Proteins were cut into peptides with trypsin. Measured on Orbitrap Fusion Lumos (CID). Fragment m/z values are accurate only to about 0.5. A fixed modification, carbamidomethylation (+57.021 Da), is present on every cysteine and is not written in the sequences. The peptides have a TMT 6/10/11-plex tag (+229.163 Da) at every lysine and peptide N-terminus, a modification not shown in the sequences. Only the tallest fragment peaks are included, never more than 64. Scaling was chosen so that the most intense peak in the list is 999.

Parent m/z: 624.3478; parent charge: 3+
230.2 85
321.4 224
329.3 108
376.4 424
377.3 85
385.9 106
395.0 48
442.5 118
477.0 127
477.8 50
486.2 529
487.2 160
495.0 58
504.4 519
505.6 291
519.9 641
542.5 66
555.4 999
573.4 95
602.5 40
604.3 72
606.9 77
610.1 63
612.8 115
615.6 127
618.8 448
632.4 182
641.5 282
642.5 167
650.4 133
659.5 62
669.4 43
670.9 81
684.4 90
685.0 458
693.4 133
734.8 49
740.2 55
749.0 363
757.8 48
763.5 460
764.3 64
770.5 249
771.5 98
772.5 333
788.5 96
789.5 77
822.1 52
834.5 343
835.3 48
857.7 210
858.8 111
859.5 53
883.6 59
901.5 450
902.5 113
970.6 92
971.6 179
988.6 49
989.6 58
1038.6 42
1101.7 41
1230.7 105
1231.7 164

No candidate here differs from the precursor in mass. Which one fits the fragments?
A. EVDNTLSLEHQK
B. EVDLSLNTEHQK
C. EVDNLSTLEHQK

A, i.e. EVDNTLSLEHQK.

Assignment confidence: almost certain, 99%
Annotated peaks:
321.4,y3++
376.4,y1
377.3,y1 M+1
385.9,y4++
442.5,y5++ or b6-H2O++
477.0,y6-H2O++
495.0,b7++
504.4,y2
555.4,b3-H2O
573.4,b3
606.9,b9-H2O++
641.5,y3
659.5,a4
669.4,b4-H2O
684.4,b10++
770.5,y4
771.5,y4 M+1
788.5,b5
883.6,y5
901.5,b6
902.5,b6 M+1
970.6,y6
971.6,b7-NH3
988.6,b7
1101.7,b8
1230.7,b9